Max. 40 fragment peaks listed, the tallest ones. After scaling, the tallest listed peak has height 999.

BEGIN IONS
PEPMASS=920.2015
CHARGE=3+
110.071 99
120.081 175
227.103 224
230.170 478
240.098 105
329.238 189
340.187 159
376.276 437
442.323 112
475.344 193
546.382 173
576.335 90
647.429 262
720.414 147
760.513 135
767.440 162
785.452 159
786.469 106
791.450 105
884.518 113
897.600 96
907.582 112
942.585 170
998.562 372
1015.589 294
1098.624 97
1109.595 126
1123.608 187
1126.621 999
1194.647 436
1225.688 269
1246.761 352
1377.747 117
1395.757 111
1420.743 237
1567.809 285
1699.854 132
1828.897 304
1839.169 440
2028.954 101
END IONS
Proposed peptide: (tmt)-IHGFTVNQVTSVPELFLTAVK(tmt), probability 0.99
Calculated mass: 2757.5835 Da
Precursor error: -0.3 ppm
Matched intensity: 59%
Bond coverage: 12 of 20
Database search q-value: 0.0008
Order not fixed by the main ion series: I1-T5, T10-V12, P13-L15
Interpreted peaks:
376.276 y1
475.344 y2
546.382 y3
647.429 y4
760.513 y5
907.582 y6
1246.761 y9
785.452 b5
884.518 b6
998.562 b7
1126.621 b8
1225.688 b9
767.440 b5-H2O
1109.595 b8-NH3
1395.757 b11-H2O
1098.624 a8
227.103 PE internal
340.187 PEL internal
110.071 immonium H
120.081 immonium F
230.170 tag ion

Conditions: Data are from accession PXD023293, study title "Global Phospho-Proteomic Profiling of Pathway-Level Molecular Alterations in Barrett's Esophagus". Biological source: Homo sapiens. Conditions of this sample: material: esophageal biopsy; multiplexed: Barrett's esophagus, paired adjacent normal and non-Barrett's control biopsies. The sample was digested using trypsin. Measured on Q Exactive HF-X. Fragment peaks have been charge-reduced to 1+ wherever their charge could be determined.